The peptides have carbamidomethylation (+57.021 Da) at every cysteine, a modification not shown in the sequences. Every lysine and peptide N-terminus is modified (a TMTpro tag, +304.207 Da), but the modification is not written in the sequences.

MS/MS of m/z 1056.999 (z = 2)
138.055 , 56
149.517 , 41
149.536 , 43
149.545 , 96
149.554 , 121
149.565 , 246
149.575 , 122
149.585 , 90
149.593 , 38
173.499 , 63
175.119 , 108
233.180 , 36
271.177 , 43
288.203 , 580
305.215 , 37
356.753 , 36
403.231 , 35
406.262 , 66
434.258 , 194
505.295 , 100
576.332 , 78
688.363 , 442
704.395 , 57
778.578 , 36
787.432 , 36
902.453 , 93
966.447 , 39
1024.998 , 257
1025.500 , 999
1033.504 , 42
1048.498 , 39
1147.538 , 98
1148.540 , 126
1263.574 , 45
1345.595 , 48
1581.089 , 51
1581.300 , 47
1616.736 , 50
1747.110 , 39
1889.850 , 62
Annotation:
175.119 y1+
288.203 y2+
403.231 y3+
688.363 y6+
1147.538 y10+
434.258 b1+
505.295 b2+
576.332 b3+
704.395 b4+
966.447 b6+
271.177 y2-NH3+
787.432 b5-CH4SO+
902.453 b6-CH4SO+
406.262 a1+
1024.998 p-CH4SO++
305.215 tag ion
1148.540 y10+ isotope
Sequences that fit:
1. EAAQM(ox)DMVNDGVEDLR (0.98)
Calculated monoisotopic mass: 2111.9788 Da; Intensity explained: 49%; Cleavages seen: 9 of 15; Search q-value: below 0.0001; Source protein: Glutathione S-transferase P 1 (Gstp1, P19157); Protein positions: 86-101; Species: Mus musculus; Precursor neutral mass: 2111.983 Da

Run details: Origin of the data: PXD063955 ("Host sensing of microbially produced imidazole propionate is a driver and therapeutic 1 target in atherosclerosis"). The biological source of the sample is Mus musculus. The digest was prepared with trypsin. The fragmentation method was HCD, and the measurements were made on Orbitrap Fusion.